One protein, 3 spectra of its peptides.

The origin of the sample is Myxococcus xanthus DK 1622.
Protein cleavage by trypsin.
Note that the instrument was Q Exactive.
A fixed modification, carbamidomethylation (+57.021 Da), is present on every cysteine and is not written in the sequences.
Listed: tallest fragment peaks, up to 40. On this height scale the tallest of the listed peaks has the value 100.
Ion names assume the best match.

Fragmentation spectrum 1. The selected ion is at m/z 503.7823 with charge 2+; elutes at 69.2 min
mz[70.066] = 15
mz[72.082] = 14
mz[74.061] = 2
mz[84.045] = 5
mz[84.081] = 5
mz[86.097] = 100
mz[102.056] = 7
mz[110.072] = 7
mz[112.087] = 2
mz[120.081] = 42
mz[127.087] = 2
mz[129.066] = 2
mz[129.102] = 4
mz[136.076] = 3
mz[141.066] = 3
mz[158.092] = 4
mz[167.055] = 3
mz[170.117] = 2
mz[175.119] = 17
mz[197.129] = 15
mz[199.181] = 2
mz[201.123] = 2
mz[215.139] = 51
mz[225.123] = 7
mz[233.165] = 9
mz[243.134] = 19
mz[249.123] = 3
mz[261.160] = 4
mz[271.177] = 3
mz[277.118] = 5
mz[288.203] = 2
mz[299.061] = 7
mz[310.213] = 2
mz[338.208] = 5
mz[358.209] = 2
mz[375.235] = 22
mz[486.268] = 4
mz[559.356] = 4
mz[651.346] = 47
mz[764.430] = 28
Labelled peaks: 84.045 = imm(E-H2O) | 86.097 = imm(L/I) | 102.056 = a1 | 112.087 = imm(R-NH3) | 120.081 = imm(F) | 158.092 = y1-NH3 | 175.119 = y1 | 201.123 = internal SL | 215.139 = a2 | 225.123 = b2-H2O | 233.165 = internal LF-CO | 243.134 = b2 | 249.123 = internal FE-CO | 261.160 = internal LF | 271.177 = y2-NH3 | 277.118 = internal FE | 288.203 = y2 | 338.208 = b3-H2O | 358.209 = y3-NH3 | 375.235 = y3 | 486.268 = y4-H2O | 651.346 = y5 | 764.430 = y6
Possible sequences:
1) ELLFESLR (confidence 99%)

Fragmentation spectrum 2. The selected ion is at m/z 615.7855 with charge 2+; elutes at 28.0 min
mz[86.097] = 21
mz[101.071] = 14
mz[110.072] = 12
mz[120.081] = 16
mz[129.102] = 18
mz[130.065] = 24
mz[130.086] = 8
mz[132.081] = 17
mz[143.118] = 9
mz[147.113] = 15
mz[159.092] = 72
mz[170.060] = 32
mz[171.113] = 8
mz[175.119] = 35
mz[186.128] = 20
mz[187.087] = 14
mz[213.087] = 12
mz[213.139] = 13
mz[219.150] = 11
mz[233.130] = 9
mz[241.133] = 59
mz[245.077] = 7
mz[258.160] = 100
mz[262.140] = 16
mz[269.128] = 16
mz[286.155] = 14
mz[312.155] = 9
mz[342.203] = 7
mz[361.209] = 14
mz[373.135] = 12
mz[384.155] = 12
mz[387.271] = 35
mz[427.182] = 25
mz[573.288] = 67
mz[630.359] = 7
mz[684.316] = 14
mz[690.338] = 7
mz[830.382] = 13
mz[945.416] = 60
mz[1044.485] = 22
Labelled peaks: 101.071 = imm(Q) | 129.102 = y1-H2O | 130.086 = y1-NH3 | 147.113 = y1 | 159.092 = imm(W) | 213.087 = internal PD | 245.077 = internal DE | 258.160 = a2 | 262.140 = y2 | 286.155 = b2 | 312.155 = internal PDV | 361.209 = y3 | 373.135 = internal DEQ | 427.182 = internal PDVD | 573.288 = y5 | 684.316 = y6-NH3 | 830.382 = y7 | 945.416 = y8 | 1044.485 = y9
Possible sequences:
1) WVDEQPDVDK (confidence 99%)

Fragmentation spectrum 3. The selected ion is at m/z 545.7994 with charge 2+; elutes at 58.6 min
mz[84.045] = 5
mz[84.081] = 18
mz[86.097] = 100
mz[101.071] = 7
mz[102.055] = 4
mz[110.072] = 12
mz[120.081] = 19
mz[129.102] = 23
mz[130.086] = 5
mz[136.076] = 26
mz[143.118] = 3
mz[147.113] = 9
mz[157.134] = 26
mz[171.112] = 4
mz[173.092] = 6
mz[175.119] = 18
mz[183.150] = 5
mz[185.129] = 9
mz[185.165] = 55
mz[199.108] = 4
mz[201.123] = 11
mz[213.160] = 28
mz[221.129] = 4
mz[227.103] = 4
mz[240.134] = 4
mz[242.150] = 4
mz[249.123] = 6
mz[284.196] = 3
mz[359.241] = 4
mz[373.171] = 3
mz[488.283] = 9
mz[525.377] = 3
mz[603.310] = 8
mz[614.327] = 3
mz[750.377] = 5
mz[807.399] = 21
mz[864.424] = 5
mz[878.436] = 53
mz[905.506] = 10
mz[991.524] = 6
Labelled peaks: 84.045 = imm(E-H2O) | 86.097 = imm(L/I) | 102.055 = imm(E) | 120.081 = imm(F) | 157.134 = internal LA-CO | 175.119 = y1 | 185.129 = internal LA | 185.165 = a2 | 213.160 = b2 | 242.150 = internal LAG | 284.196 = b3 | 359.241 = y3 | 488.283 = b5 | 603.310 = b6 | 750.377 = y6 | 807.399 = y7 | 878.436 = y8 | 991.524 = y9
Possible sequences:
1) VLAGFDELAR (confidence 99%)

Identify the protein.
PatA-like N-terminal domain-containing protein (MXAN_2693, Q1D8W3).

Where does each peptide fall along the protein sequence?
VLAGFDELAR (73-82), ELLFESLR (145-152), WVDEQPDVDK (153-162).

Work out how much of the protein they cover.
That is 28 of 361 residues, so 8%.